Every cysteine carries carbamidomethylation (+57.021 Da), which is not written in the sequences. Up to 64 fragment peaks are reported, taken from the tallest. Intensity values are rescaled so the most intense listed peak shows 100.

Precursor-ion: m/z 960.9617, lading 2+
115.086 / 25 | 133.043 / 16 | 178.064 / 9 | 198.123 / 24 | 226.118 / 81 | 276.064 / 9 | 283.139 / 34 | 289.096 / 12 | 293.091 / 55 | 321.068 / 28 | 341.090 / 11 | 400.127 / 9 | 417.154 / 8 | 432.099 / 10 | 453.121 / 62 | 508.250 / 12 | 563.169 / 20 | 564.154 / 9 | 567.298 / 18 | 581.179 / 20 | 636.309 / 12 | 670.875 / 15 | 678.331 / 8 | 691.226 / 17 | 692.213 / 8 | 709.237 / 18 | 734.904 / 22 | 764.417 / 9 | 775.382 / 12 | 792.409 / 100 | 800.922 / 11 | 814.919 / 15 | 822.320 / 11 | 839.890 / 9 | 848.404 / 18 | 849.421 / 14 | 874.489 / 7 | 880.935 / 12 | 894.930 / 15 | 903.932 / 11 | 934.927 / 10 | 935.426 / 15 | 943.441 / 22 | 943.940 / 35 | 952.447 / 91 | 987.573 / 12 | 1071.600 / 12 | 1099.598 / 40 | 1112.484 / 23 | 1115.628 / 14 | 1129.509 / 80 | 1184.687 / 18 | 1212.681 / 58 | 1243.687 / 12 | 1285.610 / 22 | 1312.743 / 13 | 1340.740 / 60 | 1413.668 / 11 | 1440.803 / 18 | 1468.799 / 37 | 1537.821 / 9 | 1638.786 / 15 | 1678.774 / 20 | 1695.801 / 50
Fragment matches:
293.091	y2 +CN
453.121	y3 +C
581.179	y4 +Q
709.237	y5 +Q
822.320	y6 +L
1129.509	y9 +PPL
1285.610	y10 +R
1413.668	y11 +Q
1638.786	y13 +PQ
1695.801	y14 +G
848.404	y14(2+)
226.118	b2 +PQ
283.139	b3 +G
508.250	b5 +PQ
636.309	b6 +Q
792.409	b7 +R
1099.598	b10 +PPL
1212.681	b11 +L
1340.740	b12 +Q
670.875	b12(2+)
1468.799	b13 +Q
734.904	b13(2+)
814.919	b14(2+) +C
894.930	b15(2+) +C
276.064	y2-NH3
563.169	y4-H2O
564.154	y4-NH3
692.213	y5-NH3
1112.484	y9-NH3
1678.774	y14-NH3
839.890	y14-NH3(2+)
775.382	b7-NH3
198.123	a2
764.417	a7
1071.600	a10
1184.687	a11
1312.743	a12
1440.803	a13
952.447	precursor-NH3(2+)
289.096	internal QC
321.068	internal CC
417.154	internal QQC
133.043	C(cam) immonium
Peptide candidates:
#1 PQGPQQRPPLLQQCCN (near certain)
PTMs: only the fixed ones
Error: -0.3 ppm
Explained intensity: 81%
Bonds covered: 11 of 15
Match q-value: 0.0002

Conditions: Protease for the digest: trypsin. The fragmentation method was HCD, and the measurements were made on Orbitrap Exploris 480.